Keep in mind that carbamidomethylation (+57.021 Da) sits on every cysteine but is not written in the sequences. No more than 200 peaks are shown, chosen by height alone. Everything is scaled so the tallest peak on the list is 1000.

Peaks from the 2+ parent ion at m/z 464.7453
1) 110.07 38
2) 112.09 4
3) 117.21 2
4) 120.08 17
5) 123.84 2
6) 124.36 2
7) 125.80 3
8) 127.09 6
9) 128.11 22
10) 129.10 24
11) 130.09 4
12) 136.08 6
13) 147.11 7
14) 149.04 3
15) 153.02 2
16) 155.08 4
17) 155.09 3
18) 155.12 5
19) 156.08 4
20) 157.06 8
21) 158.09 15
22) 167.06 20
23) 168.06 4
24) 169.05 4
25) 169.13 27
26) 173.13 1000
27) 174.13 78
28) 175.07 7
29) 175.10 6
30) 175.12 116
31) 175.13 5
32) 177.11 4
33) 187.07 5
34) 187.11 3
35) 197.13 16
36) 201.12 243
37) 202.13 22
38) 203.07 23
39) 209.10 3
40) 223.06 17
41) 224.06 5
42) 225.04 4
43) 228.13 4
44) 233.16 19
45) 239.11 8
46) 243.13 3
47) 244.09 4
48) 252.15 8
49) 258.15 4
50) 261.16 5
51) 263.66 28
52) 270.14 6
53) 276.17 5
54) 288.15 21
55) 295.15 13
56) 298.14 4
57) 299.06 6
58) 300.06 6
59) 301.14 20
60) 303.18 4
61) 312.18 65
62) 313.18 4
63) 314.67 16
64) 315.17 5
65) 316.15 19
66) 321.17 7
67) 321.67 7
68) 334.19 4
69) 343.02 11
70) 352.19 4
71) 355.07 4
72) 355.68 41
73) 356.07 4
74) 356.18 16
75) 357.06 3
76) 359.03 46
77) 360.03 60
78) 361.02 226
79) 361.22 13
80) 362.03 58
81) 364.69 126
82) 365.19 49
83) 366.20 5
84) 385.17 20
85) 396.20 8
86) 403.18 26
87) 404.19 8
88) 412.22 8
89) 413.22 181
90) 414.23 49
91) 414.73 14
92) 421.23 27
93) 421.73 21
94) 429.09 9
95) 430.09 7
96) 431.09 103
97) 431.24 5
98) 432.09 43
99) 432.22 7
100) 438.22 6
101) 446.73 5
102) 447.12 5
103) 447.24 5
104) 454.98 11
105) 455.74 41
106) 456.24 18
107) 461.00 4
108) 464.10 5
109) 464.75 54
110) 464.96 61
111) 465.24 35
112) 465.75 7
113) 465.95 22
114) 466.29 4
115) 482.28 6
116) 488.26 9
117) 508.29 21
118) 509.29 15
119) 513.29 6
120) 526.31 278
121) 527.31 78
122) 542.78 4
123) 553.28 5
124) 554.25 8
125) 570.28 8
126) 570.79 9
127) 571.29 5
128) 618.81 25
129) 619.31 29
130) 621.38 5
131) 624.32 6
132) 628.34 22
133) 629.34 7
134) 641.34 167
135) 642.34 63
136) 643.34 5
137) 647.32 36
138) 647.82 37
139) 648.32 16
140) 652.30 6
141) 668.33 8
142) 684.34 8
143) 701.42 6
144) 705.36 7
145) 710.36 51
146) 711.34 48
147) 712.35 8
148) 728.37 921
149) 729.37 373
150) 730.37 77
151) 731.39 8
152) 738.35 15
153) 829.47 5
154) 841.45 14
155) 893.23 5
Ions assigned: 175.12 y1 +R | 312.18 y2 +H | 413.22 y3 +T | 526.31 y4 +L | 263.66 y4^2 | 641.34 y5 +D | 321.17 y5^2 | 728.37 y6 +S | 364.69 y6^2 | 841.45 y7 +L | 421.23 y7^2 | 201.12 b2 +SL | 288.15 b3 +S | 403.18 b4 +D | 158.09 y1-NH3 | 295.15 y2-NH3 | 396.20 y3-NH3 | 508.29 y4-H2O | 509.29 y4-NH3 | 710.36 y6-H2O | 711.34 y6-NH3 | 355.68 y6-H2O^2 | 412.22 y7-H2O^2 | 270.14 b3-H2O | 385.17 b4-H2O | 173.13 a2 | 455.74 precursor-H2O^2 | 464.75 precursor^2 | 175.07 int(SD-CO) | 203.07 int(SD) | 239.11 int(TH) | 298.14 int(LSD-H2O) | 316.15 int(LSD) | 110.07 immonium H | 112.09 immonium R-NH3 | 174.13 a2+i | 202.13 b2+i | 313.18 y2+i | 356.18 y6-H2O^2+i | 365.19 y6^2+i | 404.19 b4+i | 414.23 y3+i | 421.73 y7^2+i | 456.24 precursor-H2O^2+i | 527.31 y4+i | 642.34 y5+i | 643.34 y5+2i | 712.35 y6-NH3+i | 729.37 y6+i | 730.37 y6+2i
Possible sequences: {"SLSDLTHR": "99%"}
PTMs: none
Chemical formula: C38H65N13O14
Theoretical neutral mass: 927.4774 Da
Matched intensity: 76%
Precursor neutral mass: 927.476 Da
Order not fixed by the main ion series: none

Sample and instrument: The sample was taken from Homo sapiens. Fragmentation mode: HCD.